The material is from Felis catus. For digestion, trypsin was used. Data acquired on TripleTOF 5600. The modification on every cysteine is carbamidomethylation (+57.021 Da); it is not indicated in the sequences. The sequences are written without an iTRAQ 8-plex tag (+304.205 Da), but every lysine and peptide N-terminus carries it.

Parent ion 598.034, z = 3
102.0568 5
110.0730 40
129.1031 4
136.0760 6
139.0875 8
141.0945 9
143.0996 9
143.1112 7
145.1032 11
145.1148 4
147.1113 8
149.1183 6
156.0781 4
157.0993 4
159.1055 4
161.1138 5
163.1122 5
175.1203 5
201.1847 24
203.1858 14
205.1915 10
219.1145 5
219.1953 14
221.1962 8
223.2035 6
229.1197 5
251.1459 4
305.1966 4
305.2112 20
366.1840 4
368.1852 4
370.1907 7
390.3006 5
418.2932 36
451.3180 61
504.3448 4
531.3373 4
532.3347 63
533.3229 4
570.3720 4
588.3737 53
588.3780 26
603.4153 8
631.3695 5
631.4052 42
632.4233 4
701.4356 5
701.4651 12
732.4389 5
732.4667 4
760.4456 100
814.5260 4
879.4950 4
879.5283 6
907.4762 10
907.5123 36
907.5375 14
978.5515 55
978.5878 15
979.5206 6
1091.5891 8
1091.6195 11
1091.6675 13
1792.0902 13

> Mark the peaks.
imm. H = 110.0730, cleaved tag = 305.2112, a_1 = 390.3006, b_1 = 418.2932, y_1 = 451.3180, a_2 = 504.3448, b_2 = 532.3347, y_2 = 588.3780, a_3 = 603.4153, b_3 = 631.4052, y_3 = 701.4651, b_4 = 760.4456, y_4 = 814.5260, b_5 = 907.5123, b_6 = 978.5515, b_7 = 1091.6195, parent = 1792.0902

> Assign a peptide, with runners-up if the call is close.
LNVEFALIHK
Certainty: almost certain
Lower-ranked matches: none in contention